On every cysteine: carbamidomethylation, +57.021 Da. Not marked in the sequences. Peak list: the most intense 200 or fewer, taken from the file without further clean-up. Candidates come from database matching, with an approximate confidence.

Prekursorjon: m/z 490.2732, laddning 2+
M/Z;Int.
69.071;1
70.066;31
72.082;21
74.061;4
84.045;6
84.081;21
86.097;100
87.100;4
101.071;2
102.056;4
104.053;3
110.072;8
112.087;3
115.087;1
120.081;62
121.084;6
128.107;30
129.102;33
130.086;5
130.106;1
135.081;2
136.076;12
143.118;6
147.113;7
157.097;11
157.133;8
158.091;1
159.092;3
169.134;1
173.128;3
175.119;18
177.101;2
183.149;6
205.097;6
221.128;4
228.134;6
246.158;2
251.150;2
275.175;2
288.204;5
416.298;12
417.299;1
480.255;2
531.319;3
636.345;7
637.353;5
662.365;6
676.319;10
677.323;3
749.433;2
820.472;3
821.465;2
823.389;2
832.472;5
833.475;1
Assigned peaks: 84.081 = immonium K-NH3, 86.097 = immonium L/I, 87.100 = immonium L/I isotope, 104.053 = immonium M, 112.087 = immonium R-NH3, 120.081 = immonium F, 121.084 = immonium F isotope, 129.102 = y1-H2O, 130.086 = y1-NH3, 130.106 = y1-H2O isotope, 147.113 = y1, 177.101 = a2, 205.097 = b2, 416.298 = y3, 417.299 = y3 isotope, 531.319 = y4, 662.365 = y5, 832.472 = y7, 833.475 = y7 isotope
Sequences that fit:
* FGLMDLRK, 99%
Mods: none; Precursor mass error: -0.2 ppm; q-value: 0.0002; Neutral mass: 978.532 Da
Another precursor seems to contribute: GVAINFVTR/2 at m/z 488.78, with 157.097 = b2, 175.119 = y1, 228.134 = b3, 636.345 = y5, 749.433 = y6, 820.472 = y7

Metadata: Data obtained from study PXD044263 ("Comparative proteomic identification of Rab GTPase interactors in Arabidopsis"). Biological source: Arabidopsis thaliana. Recorded for this sample: strain: Col-0; material: roots; treatment: naphthyl acetic acid; dose: 5 µM; time: 3 days after treatment (17 days growth); medium: 0.3x Murashige and Skoog, 1% sucrose, liquid; extract: anti-GFP co-immunoprecipitation of crosslinked microsomes. Enzyme: trypsin. Instrument: Q Exactive.